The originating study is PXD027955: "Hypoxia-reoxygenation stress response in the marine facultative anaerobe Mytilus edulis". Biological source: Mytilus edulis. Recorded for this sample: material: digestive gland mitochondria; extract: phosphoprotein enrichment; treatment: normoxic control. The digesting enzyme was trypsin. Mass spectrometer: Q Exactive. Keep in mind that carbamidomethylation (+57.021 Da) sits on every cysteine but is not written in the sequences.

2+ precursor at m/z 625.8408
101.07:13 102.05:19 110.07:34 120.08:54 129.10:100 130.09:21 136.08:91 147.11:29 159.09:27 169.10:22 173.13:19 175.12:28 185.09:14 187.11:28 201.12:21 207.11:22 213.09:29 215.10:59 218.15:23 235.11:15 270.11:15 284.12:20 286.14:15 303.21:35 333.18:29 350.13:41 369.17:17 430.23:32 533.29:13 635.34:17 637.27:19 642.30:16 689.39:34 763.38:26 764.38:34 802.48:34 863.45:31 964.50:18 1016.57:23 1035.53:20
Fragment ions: 175.12: y1; 303.21: y2; 689.39: y6; 802.48: y7; 1016.57: y9; 235.11: b2; 350.13: b3; 207.11: a2; 136.08: immonium Y
Match: AYDVLSIADKR [99%]
Mods: none | Molecular formula: C55H91N15O18 | Mass error: +0.3 ppm | Explained intensity: 28% | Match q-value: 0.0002 | From protein: J domain-containing protein (MEDL_1319, A0A8S3PPS7) | Protein's organism: Mytilus edulis | Residues whose order the peaks leave open: A1-Y2, S6-D9